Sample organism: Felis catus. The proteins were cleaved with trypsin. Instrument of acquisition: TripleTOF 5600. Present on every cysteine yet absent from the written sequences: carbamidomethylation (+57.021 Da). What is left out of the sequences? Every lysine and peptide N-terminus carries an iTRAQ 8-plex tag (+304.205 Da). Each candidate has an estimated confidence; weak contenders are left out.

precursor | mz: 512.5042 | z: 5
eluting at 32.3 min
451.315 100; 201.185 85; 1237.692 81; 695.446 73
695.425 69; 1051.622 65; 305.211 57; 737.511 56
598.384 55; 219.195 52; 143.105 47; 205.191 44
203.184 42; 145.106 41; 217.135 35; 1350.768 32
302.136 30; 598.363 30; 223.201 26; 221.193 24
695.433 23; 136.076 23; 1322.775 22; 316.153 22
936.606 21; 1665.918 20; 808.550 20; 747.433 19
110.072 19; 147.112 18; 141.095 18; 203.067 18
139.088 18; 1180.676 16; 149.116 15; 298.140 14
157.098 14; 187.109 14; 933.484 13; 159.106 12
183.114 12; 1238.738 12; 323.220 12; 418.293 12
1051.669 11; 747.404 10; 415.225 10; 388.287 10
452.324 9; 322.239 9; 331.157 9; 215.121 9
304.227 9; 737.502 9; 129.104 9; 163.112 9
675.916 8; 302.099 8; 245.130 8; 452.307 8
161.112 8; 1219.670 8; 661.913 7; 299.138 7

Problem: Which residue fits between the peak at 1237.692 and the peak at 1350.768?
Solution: The gap amounts to 113.076; the matching residue is leucine or isoleucine (L/I) at residue mass 113.084.

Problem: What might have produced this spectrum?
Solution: KAQDEGLLSDVVPFK
P(correct): 99%
Other contenders: none in contention

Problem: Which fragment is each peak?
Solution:
- DEG internal, 302.099
- tag ion, 305.211
- y1, 451.315
- y2, 598.384
- y3, 695.433
- b1, 737.511
- b2, 808.550
- b3, 936.606
- b4, 1051.622
- b5, 1180.676
- b6-H2O, 1219.670
- b6, 1237.692
- a7, 1322.775
- b7, 1350.768
- b10, 1665.918

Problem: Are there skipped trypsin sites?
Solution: Yes: after K1 (1 in all).

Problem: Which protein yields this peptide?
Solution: Trifunctional enzyme subunit beta, mitochondrial (HADHB, A0ABI7XL76), residues 289 to 303.